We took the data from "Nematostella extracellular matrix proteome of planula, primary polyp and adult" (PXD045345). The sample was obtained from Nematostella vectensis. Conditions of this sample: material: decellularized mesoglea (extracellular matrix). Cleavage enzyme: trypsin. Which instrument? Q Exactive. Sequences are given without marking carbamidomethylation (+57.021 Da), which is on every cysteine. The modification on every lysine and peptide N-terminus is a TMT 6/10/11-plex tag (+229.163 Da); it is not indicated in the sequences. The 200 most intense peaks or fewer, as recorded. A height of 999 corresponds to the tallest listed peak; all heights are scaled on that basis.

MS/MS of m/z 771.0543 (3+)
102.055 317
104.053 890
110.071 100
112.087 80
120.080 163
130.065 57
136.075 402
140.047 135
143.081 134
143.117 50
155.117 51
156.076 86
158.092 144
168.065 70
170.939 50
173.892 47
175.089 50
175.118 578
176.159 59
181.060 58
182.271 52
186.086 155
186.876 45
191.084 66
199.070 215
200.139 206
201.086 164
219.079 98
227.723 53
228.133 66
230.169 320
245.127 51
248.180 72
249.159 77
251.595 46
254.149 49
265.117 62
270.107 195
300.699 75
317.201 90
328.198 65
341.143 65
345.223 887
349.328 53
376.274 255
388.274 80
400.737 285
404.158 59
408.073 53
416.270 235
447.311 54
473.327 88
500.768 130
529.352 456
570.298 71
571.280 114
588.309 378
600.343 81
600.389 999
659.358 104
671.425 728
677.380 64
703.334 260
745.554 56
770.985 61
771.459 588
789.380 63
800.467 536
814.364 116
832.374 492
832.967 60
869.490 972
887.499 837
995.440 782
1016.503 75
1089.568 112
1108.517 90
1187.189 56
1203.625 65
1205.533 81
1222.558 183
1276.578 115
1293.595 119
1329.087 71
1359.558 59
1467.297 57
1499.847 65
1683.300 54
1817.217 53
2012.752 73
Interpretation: SVIAAESMANLYEDQDGLR
Confidence in the match: 99%
Modifications: only the fixed ones
Molecular formula: C95[13C]4H160N25[15N]O35S
Theoretical neutral mass: 2310.1365 Da
Mass error: +2.0 ppm
Explained intensity: 73%
From protein: Splicing factor 3A subunit 3 (NEMVEDRAFT_v1g142815, A7T279)
Protein's organism: Nematostella vectensis
Precursor neutral mass: 2310.141 Da
Fragment ions: 175.12 [y1 +R], 345.22 [y3 +GL], 588.31 [y5 +QD], 703.33 [y6 +D], 832.37 [y7 +E], 995.44 [y8 +Y], 1108.52 [y9 +L], 1222.56 [y10 +N], 1293.60 [y11 +A], 317.20 [b1 +S], 416.27 [b2 +V], 529.35 [b3 +I], 600.39 [b4 +A], 671.43 [b5 +A], 800.47 [b6 +E], 887.50 [b7 +S], 1089.57 [b9 +MA], 1203.63 [b10 +N], 158.09 [y1-NH3], 328.20 [y3-NH3], 570.30 [y5-H2O], 571.28 [y5-NH3], 814.36 [y7-H2O], 1205.53 [y10-NH3], 1276.58 [y11-NH3], 869.49 [b7-H2O], 388.27 [a2], 143.08 [internal AA], 186.09 [internal AN], 191.08 [internal SM-CO], 200.14 [internal NL-CO], 201.09 [internal AE], 219.08 [internal SM], 228.13 [internal NL], 404.16 [internal SMAN], 102.06 [Imm-E], 104.05 [Imm-M], 112.09 [Imm-R-NH3], 136.08 [Imm-Y], 230.17 [tag ion]